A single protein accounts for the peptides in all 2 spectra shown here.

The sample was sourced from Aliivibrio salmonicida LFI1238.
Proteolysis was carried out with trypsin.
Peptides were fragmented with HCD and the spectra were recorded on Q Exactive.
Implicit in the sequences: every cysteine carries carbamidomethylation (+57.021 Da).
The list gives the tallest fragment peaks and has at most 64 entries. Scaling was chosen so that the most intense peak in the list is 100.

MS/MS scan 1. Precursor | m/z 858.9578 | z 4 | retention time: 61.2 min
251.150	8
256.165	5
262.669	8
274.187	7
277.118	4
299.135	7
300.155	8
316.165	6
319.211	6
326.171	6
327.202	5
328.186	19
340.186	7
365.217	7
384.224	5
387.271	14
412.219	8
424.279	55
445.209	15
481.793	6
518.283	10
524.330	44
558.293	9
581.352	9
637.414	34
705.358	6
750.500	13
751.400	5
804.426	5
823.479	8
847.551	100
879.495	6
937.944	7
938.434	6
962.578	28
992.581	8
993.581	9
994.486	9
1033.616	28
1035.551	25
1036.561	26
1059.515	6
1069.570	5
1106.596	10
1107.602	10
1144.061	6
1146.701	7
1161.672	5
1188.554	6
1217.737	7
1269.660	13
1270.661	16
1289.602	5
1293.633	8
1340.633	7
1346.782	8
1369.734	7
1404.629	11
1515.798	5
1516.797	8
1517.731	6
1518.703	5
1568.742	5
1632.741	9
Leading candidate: DIVLEM[Oxidation]RGEETDLDKNLVEALADPLIHLVR
P(correct): 0.99
Other contenders: none
Labelled peaks:
ion	m/z
internal-IH	251.150
internal-ALA	256.165
y4++	262.669
y2	274.187
internal-VEA	300.155
y5++	319.211
internal-DPL	326.171
internal-NLV	327.202
b3	328.186
y3	387.271
y7++	424.279
y8++	481.793
y4	524.330
y5	637.414
y6	750.500
y7	847.551
b16++	937.944
y8	962.578
b17++	994.486
y9	1033.616
b9	1059.515
y29+++	1106.596
b20++	1144.061
y10	1146.701
b10	1188.554
y11	1217.737
b11	1289.602
b23++	1293.633
b12-CH4SO	1340.633
y12	1346.782
b12	1404.629
b14-CH4SO	1568.742
b14	1632.741

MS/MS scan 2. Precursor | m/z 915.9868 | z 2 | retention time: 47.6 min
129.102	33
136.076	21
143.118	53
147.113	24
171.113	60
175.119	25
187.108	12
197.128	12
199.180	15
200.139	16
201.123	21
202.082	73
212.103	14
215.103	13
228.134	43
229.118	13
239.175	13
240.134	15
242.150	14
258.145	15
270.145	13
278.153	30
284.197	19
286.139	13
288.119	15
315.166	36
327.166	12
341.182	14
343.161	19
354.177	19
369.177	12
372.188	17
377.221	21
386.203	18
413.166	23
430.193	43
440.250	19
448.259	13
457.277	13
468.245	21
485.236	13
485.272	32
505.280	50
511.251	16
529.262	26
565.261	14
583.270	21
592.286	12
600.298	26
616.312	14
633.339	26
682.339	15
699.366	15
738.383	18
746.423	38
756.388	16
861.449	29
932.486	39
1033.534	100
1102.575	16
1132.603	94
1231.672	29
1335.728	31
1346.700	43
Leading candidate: AVSNLDVVTADIQGAVMK
P(correct): 0.99
Other contenders: none
Labelled peaks:
ion	m/z
y1-H2O	129.102
a2	143.118
y1	147.113
b2	171.113
internal-VS	187.108
internal-NL-CO	200.139
internal-VT	201.123
internal-SN	202.082
internal-DV	215.103
internal-NL	228.134
internal-LD	229.118
b3-H2O	240.134
internal-IQ	242.150
b3	258.145
y2	278.153
internal-TAD	288.119
internal-SNL	315.166
internal-NLD	343.161
b4-H2O	354.177
b4	372.188
y3	377.221
internal-SNLD	430.193
y4	448.259
a5	457.277
b5-NH3	468.245
b5	485.272
y5	505.280
b6-NH3	583.270
b6	600.298
y6-NH3	616.312
y6	633.339
b7-NH3	682.339
b7	699.366
y7	746.423
y8	861.449
y9	932.486
y10	1033.534
y11	1132.603
y12	1231.672
y13	1346.700

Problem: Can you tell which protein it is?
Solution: Chemotaxis protein CheA (cheA, B6EJB7).

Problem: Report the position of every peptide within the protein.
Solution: AVSNLDVVTADIQGAVMK (377-394), DIVLEMRGEETDLDKNLVEALADPLIHLVR (421-450).

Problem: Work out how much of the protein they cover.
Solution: That is 48 of 723 residues, so 7%.